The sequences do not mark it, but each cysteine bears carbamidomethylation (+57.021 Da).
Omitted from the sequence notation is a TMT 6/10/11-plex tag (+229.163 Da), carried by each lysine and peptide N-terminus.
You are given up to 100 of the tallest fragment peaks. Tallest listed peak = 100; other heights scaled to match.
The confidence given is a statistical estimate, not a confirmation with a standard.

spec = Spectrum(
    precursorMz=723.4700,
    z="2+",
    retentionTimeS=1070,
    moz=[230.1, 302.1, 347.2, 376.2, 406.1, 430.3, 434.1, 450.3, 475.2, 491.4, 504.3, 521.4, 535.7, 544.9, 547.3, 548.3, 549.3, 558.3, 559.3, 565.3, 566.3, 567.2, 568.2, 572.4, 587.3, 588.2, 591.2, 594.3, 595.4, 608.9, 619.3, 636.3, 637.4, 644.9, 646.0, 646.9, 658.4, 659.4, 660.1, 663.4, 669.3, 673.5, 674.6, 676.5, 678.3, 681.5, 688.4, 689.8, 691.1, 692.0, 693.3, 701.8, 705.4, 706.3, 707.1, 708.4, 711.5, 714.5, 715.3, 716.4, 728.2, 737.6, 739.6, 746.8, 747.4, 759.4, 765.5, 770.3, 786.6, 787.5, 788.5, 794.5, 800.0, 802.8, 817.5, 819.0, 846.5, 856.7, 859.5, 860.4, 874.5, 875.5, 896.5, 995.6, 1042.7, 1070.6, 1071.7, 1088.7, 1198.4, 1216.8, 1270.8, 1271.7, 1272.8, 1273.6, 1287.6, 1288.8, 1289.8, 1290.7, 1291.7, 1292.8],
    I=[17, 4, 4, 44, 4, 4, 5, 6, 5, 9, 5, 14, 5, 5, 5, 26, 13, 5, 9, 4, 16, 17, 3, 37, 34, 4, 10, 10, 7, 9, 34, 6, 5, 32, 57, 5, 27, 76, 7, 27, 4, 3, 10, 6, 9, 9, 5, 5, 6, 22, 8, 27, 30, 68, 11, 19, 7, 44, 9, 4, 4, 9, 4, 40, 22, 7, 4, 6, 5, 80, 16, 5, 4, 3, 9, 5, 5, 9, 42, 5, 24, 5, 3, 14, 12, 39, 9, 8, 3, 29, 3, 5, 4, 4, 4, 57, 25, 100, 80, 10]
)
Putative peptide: KAESPVK (very strong, 99%)
Mods: only the fixed ones
Share of listed intensity explained: 30%
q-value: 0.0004
Protein: Neurofilament medium polypeptide (NEFM, P07197)
Stretches of unproven order: none
Annotated peaks: 376.2 y1+, 475.2 y2+, 572.4 y3+, 659.4 y4+, 859.5 y6+, 430.3 y6++, 587.3 b1+, 658.4 b2+, 787.5 b3+, 874.5 b4+, 1070.6 b6+, 559.3 a1+, 759.4 a3+, 846.5 a4+, 714.5 precursor-H2O++, 588.2 b1+ iso1, 860.4 y6+ iso1, 875.5 b4+ iso1, 1071.7 b6+ iso1

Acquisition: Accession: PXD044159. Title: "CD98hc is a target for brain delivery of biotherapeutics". Organism of origin: Homo sapiens. The proteins had been digested by trypsin. How were the spectra acquired? On Orbitrap Fusion, using CID. The fragment scans are low resolution (about ±0.5 m/z).